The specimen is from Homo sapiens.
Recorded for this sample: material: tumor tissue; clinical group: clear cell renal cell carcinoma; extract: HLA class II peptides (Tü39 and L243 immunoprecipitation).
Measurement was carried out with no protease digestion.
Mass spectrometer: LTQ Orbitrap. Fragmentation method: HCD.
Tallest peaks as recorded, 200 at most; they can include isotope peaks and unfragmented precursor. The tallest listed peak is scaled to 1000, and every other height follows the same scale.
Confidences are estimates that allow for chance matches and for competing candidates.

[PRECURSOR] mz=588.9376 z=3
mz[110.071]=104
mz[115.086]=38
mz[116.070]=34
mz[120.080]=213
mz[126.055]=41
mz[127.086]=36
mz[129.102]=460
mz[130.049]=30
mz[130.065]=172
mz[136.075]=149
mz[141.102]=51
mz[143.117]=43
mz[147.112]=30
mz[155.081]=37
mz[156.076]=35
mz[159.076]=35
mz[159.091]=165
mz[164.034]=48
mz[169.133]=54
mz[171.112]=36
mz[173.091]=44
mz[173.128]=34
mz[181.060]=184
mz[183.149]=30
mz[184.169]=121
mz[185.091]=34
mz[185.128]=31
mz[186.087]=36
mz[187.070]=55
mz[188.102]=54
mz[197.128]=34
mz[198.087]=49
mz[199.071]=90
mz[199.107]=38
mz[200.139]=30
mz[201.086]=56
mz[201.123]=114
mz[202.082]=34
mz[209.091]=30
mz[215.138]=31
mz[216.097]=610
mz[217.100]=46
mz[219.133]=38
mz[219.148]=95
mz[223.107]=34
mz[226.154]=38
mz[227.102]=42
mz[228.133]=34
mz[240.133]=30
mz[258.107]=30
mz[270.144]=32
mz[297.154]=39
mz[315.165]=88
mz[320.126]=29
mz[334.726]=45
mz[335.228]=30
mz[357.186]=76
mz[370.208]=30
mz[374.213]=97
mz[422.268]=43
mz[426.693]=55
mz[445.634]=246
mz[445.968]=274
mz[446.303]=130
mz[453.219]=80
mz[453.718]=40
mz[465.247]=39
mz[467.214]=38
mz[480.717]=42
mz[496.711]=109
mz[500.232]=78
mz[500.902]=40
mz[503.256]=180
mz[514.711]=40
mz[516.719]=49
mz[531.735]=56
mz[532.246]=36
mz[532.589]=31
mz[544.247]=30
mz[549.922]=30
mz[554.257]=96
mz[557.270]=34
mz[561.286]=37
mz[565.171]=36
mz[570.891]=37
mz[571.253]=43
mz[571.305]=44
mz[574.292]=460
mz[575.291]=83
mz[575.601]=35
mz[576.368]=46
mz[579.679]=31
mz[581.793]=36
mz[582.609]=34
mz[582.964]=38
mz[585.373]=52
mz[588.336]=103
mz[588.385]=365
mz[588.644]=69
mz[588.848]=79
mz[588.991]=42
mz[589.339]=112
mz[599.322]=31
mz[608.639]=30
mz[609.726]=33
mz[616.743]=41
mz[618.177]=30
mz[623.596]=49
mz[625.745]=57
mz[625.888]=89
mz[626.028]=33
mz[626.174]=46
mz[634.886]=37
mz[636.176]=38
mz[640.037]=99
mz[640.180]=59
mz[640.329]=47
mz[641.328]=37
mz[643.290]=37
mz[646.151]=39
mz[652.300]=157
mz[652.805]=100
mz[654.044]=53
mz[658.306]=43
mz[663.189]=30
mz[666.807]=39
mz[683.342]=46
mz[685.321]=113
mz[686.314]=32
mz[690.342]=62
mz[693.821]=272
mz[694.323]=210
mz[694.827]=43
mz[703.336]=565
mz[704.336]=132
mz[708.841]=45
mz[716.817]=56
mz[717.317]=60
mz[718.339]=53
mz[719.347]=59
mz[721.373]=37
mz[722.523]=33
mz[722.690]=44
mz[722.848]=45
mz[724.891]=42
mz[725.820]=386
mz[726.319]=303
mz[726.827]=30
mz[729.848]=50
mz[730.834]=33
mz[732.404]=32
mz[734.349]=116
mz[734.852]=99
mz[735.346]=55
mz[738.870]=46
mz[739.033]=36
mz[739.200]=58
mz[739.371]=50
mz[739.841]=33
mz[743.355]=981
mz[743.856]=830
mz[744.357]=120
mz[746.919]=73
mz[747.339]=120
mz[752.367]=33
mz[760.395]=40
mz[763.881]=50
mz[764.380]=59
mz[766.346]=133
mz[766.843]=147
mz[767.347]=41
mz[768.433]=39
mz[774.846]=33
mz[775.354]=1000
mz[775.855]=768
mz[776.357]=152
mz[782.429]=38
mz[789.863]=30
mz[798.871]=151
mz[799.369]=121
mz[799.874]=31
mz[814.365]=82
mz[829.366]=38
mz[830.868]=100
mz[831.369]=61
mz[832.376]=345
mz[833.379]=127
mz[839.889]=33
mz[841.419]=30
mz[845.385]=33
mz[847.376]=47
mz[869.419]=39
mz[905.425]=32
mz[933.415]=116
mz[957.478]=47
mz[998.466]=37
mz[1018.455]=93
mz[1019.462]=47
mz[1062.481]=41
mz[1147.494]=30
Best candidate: SQVM(+15.99)REWEEAERQA (0.99)
Elemental formula: C72H113N23O27S | Theoretical neutral mass: 1763.7897 Da | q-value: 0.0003 | Source protein: Amyloid-beta precursor protein (APP, P05067) | Species: Homo sapiens | Order not shown by the fragments: S1-Q2, R12-A14
Matched peaks: [(159.091, "immonium W"), (188.102, "a2"), (198.087, "b2-H2O"), (199.071, "b2-NH3"), (200.139, "internal QV-CO"), (201.086, "y2-NH3"), (216.097, "b2"), (217.100, "b2 isotope"), (228.133, "internal QV"), (297.154, "b3-H2O"), (315.165, "b3"), (357.186, "y3-NH3"), (374.213, "y3"), (467.214, "b7 2+"), (503.256, "y4"), (531.735, "b8 2+"), (557.270, "y5-NH3"), (574.292, "y5"), (575.291, "y5 isotope"), (652.300, "y10 2+"), (652.805, "y10 2+ isotope"), (683.342, "b6-CH4SO"), (685.321, "y6-H2O"), (686.314, "y6-NH3"), (693.821, "y11-CH4SO 2+"), (694.323, "y11-CH4SO 2+ isotope"), (694.827, "y11-CH4SO 2+ 2nd isotope"), (703.336, "y6"), (704.336, "y6 isotope"), (716.817, "y11-H2O 2+"), (717.317, "y11-H2O 2+ isotope"), (719.347, "a6"), (725.820, "y11 2+"), (726.319, "y11 2+ isotope"), (726.827, "y11 2+ 2nd isotope"), (743.355, "y12-CH4SO 2+"), (743.856, "y12-CH4SO 2+ isotope"), (744.357, "y12-CH4SO 2+ 2nd isotope"), (747.339, "b6"), (766.346, "y12-H2O 2+"), (766.843, "y12-NH3 2+"), (767.347, "y12-NH3 2+ isotope"), (775.354, "y12 2+"), (775.855, "y12 2+ isotope"), (776.357, "y12 2+ 2nd isotope"), (814.365, "y7-H2O"), (829.366, "b13-H2O 2+"), (830.868, "y13-NH3 2+"), (831.369, "y13-NH3 2+ isotope"), (832.376, "y7"), (833.379, "y7 isotope"), (869.419, "b7-CH4SO"), (905.425, "a7"), (933.415, "b7"), (998.466, "b8-CH4SO"), (1018.455, "y8"), (1019.462, "y8 isotope"), (1147.494, "y9")]